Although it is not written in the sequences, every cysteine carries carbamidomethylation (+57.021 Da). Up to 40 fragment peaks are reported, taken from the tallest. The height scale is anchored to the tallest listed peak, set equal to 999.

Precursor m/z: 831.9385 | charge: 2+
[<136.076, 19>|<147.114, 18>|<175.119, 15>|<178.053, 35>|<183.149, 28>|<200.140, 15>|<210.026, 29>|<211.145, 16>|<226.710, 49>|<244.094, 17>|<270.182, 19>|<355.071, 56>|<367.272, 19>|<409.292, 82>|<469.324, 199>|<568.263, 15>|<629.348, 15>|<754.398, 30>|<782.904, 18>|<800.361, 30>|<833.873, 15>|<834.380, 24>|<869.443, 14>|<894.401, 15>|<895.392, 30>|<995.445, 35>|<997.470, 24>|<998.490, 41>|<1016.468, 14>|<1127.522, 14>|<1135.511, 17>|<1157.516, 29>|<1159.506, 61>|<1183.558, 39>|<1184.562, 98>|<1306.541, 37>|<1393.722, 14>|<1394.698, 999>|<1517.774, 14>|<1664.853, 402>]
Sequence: VGIPIGEGAHDEEVLK [0.45]
Observed mass: 1661.862 Da
Annotated peaks:
y1	147.114
b3	270.182
y7	869.443
y11	1183.558
y13	1393.722

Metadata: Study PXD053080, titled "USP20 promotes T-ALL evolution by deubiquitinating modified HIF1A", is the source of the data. The sample was sourced from Homo sapiens. The sample: material: cell lysate immunoprecipitate; genotype: USP20-Flag overexpression; treatment: anti-Flag (USP20-Flag) pull-down. Enzymatic digestion was performed using trypsin. The instrument was Orbitrap Exploris 480. Multiply charged fragments may be listed at their singly charged m/z, since the data were charge-deconvoluted.